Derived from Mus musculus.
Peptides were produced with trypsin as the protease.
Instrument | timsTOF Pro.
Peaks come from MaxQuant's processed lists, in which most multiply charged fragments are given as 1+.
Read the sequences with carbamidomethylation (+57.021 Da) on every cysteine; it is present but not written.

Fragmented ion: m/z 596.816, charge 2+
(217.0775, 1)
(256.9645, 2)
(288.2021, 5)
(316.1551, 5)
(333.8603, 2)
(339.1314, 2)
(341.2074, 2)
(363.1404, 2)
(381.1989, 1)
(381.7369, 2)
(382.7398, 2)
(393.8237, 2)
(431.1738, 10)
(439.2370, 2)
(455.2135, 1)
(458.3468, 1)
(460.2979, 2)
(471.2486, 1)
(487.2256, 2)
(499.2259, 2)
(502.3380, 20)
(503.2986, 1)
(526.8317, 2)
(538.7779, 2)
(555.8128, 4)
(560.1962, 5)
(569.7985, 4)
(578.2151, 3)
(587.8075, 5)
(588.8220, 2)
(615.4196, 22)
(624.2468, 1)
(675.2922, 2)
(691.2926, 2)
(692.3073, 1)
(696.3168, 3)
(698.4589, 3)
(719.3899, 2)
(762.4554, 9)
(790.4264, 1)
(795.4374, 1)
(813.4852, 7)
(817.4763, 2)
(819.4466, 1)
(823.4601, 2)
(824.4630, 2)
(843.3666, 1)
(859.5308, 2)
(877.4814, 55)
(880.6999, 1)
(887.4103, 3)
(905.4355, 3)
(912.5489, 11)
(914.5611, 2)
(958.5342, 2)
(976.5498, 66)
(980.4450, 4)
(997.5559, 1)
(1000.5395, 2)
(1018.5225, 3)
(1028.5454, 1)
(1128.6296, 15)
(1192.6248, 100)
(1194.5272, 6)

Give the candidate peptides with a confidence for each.
- SEVDM(ox)LK(hib)IR - very likely

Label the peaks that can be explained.
288.2021 -> y2+ | 502.3380 -> y3+ | 615.4196 -> y4+ | 762.4554 -> y5+ | 381.7369 -> y5++ | 877.4814 -> y6+ | 439.2370 -> y6++ | 976.5498 -> y7+ | 316.1551 -> b3+ | 431.1738 -> b4+ | 578.2151 -> b5+ | 691.2926 -> b6+ | 905.4355 -> b7+ | 1018.5225 -> b8+ | 698.4589 -> y5-CH4SO+ | 813.4852 -> y6-CH4SO+ | 912.5489 -> y7-CH4SO+ | 958.5342 -> y7-H2O+ | 560.1962 -> b5-H2O+ | 887.4103 -> b7-H2O+ | 587.8075 -> prec-H2O++ | 1192.6248 -> prec+

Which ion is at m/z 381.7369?
You are looking at y5++ at m/z 381.7369, which corresponds to the last 5 residues (MLKIR), charge 2+.

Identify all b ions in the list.
b3, b4, b5, b6, b7 and b8.